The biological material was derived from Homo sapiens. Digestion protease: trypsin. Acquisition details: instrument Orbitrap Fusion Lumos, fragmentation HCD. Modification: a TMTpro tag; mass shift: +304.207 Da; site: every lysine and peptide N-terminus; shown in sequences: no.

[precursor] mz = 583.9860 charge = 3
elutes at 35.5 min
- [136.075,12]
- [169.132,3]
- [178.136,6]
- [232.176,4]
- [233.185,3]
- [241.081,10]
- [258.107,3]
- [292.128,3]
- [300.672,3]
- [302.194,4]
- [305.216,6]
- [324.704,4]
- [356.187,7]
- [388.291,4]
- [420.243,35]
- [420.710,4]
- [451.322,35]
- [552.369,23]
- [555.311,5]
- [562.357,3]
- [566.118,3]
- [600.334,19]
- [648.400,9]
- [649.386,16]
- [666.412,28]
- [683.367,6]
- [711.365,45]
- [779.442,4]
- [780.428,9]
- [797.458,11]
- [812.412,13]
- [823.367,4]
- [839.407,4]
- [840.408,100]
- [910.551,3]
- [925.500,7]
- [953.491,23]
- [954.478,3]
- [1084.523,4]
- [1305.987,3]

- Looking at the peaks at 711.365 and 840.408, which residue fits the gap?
  The gap is 129.043, which matches glutamate (E), residue mass 129.043.

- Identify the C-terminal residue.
  It is lysine (K).

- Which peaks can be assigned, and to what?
  451.32 (y1), 552.37 (y2), 666.41 (y3), 797.46 (y4), 420.24 (b1), 711.37 (b3), 840.41 (b4), 953.49 (b5), 1084.52 (b6), 648.40 (y3-18), 649.39 (y3-17), 324.70 (y3-18^2), 779.44 (y4-18), 780.43 (y4-17), 555.31 (a2), 683.37 (a3), 812.41 (a4), 925.50 (a5), 258.11 (internal QE), 292.13 (internal YQ), 136.08 (immonium Y), 305.22 (whole tag)

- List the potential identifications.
  DYQELMNTK
Chance of being right: 90%